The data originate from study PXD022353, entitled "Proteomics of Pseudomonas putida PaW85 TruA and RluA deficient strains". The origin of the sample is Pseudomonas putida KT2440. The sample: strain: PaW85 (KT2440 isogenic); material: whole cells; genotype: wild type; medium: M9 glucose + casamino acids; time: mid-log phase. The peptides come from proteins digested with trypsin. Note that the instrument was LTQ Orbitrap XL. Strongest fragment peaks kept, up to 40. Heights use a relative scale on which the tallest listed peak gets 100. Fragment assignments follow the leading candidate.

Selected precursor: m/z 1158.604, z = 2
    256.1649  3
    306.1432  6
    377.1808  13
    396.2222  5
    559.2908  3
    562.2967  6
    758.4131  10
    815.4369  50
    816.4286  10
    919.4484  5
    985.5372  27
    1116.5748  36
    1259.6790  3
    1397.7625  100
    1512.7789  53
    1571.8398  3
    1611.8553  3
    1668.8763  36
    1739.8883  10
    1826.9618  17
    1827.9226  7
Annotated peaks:
ion	m/z
y(5)	562.2967
y(7)	758.4131
y(8)	815.4369
y(10)	985.5372
y(11)	1116.5748
y(14)	1397.7625
y(15)	1512.7789
y(16)	1611.8553
y(17)	1668.8763
y(18)	1739.8883
y(19)	1826.9618
b(3)	256.1649
b(10)	919.4484
b(6)-H2O	559.2908
int(AAY)	306.1432
int(AAYA)	377.1808
Top candidate: IAAYASAGVDPAIMGIGPVSATQR (99%)
Mods: none
Molecular formula: C101H166N28O32S
Theoretical neutral mass: 2315.1944 Da
Matched intensity: 93%
Bond coverage: 12 of 23
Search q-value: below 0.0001
Taxon: Pseudomonas putida
Observed mass: 2315.193 Da
Order not fixed by the main ion series: I1-A3, Y4-A5, P11-I13, G15-I16, P18-V19, S20-R24